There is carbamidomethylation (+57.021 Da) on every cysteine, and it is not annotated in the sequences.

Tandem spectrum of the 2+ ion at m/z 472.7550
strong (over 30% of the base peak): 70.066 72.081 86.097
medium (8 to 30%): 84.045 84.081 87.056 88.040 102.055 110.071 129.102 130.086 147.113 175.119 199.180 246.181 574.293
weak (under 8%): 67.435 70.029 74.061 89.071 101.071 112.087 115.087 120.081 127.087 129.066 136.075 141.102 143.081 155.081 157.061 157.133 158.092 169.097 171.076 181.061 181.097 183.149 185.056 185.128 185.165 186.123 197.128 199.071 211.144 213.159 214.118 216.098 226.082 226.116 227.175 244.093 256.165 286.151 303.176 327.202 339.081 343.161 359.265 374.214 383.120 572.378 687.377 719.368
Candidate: NEENVIVK [favoured]
Observed mass: 943.495 Da
Fragment assignments:
- y1, 147.113
- y2, 246.181
- y3, 359.265
- y5, 572.378
- b2, 244.093
- y1-H2O, 129.102
- y1-NH3, 130.086
- b2-H2O, 226.082
- a1, 87.056
- a2, 216.098
- internal NVI, 327.202
- internal ENV, 343.161
- imm. V, 72.081
- imm. E-H2O, 84.045
- imm. K-NH3, 84.081
- imm. L/I, 86.097
- imm. E, 102.055

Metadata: Digestion of the proteins employed trypsin. Acquired with HCD fragmentation.